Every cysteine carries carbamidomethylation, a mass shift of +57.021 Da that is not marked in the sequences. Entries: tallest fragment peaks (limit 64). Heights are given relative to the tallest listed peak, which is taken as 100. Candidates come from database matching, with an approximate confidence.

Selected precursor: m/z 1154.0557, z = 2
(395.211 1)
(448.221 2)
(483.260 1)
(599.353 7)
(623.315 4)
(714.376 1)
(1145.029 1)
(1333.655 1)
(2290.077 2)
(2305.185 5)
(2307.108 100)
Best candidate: HGTVVEPEAEWNMLDPDVLR
Probability correct: 0.60
Marked peaks: 2307.108 (parent), 599.353 (y5), 623.315 (b6), 714.376 (y6), 1145.029 (parent-H2O²⁺), 395.211 (b4)

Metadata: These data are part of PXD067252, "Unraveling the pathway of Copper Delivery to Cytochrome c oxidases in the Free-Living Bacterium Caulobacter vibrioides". The sample derives from Caulobacter vibrioides NA1000. Sample details: strain: NA1000; material: whole cells. Protease: trypsin. Spectra from timsTOF Pro.